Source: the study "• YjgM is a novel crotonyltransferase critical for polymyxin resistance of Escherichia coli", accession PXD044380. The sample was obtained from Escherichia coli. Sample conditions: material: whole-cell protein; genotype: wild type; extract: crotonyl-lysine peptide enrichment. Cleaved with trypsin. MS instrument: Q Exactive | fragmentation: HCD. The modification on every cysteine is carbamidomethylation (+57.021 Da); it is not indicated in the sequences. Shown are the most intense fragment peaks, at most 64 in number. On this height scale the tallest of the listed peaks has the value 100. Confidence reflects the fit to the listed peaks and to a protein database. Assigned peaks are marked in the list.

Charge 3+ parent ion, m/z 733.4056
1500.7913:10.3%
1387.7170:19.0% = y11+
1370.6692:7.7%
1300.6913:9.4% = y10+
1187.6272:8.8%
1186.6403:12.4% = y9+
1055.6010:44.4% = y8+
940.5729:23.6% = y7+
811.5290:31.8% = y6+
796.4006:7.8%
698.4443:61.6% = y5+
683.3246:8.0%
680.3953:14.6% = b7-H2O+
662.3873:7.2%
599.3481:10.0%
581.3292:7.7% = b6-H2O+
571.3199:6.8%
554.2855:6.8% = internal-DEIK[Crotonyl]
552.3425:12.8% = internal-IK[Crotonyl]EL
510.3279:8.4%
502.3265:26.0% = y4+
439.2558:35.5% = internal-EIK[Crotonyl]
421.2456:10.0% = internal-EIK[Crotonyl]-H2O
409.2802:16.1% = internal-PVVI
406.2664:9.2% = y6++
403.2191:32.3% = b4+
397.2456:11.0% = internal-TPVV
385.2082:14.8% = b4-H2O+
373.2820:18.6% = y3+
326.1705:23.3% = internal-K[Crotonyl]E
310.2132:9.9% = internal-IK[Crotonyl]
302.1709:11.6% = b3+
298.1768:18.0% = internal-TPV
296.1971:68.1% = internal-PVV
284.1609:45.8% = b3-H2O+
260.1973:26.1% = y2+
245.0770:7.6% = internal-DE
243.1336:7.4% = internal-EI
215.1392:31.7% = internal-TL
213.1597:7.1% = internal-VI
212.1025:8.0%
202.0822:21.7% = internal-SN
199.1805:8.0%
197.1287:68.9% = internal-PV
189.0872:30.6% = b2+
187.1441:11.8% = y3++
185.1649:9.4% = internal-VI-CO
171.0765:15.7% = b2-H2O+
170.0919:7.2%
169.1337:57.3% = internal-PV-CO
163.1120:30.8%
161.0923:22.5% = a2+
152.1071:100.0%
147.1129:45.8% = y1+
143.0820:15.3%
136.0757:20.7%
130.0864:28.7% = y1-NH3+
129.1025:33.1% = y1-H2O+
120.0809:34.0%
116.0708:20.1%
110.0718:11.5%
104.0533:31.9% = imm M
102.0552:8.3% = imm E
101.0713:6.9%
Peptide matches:
1. STLTPVVISNMDEIK[Crotonyl]ELIK	99%
Precursor error: +1.5 ppm
Backbone bonds with an ion: 14 of 18
Source protein: PTS system glucose-specific EIIA component (crr, P69783)
Residues: 134-152